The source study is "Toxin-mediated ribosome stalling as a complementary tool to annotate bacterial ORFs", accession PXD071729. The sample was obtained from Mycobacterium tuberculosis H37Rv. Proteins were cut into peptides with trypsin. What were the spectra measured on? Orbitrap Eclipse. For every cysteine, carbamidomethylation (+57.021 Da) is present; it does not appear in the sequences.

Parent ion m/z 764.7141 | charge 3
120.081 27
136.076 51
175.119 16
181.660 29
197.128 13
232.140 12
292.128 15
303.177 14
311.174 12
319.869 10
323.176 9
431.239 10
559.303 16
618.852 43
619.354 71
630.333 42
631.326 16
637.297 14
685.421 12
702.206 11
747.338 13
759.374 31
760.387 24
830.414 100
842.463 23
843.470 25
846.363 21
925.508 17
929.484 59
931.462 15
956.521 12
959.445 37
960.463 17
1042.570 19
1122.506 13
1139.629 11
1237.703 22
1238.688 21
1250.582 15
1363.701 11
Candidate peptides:
1) AADW[Dioxidation]QLEIYQLVAEAQQAGR (prob. 80%)
Measured neutral mass: 2291.120 Da
Fragment ions:
175.119  y1
232.140  y2
303.177  y3
431.239  y4
559.303  y5
630.333  y6
759.374  y7
830.414  y8
929.484  y9
1042.570  y10
846.363  b7
959.445  b8
1122.506  b9
1250.582  b10
292.128  internal-YQ
136.076  immonium Y